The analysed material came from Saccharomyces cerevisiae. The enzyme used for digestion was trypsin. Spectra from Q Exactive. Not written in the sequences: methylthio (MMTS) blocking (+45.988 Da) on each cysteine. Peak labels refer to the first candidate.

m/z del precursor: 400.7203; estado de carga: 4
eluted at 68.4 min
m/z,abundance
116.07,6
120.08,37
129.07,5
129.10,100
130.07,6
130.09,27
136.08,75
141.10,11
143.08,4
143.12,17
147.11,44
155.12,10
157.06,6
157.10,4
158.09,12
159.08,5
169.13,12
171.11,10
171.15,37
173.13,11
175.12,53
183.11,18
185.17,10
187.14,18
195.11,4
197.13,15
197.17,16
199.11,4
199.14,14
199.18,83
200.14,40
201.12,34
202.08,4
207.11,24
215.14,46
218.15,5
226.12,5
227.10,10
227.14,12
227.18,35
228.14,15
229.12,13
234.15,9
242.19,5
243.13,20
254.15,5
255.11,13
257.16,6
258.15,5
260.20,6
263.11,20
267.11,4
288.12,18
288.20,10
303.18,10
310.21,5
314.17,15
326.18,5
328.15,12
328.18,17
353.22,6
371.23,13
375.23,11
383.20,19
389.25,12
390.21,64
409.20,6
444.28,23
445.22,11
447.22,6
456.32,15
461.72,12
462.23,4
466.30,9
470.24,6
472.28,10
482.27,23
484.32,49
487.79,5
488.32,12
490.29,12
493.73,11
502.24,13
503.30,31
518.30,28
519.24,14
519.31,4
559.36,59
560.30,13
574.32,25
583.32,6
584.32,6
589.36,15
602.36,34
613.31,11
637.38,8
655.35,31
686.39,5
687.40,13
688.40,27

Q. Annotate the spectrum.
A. y1-NH3+ = 158.09; y1+ = 175.12; b4-NH3++ = 234.15; b2+ = 242.19; y2+ = 288.20; y5++ = 328.18; b3-H2O+ = 353.22; b3+ = 371.23; y3+ = 389.25; y7++ = 445.22; a4+ = 456.32; b4-H2O+ = 466.30; y8-CH4SO++ = 470.24; b4+ = 484.32; y8-NH3++ = 493.73; y8++ = 502.24; y4+ = 518.30; y5+ = 655.35

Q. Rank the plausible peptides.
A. KLELINSM(ox)HETIR
Match confidence: 99%

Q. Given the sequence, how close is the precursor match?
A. Error +4.4 ppm vs. calculated m/z 400.7185.

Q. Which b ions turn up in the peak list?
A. b2, b3 and b4.

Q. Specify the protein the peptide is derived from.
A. Coatomer subunit alpha (COP1, P53622), residues 521 to 533.

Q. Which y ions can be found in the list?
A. y1, y2, y3, y4, y5, y7 and y8.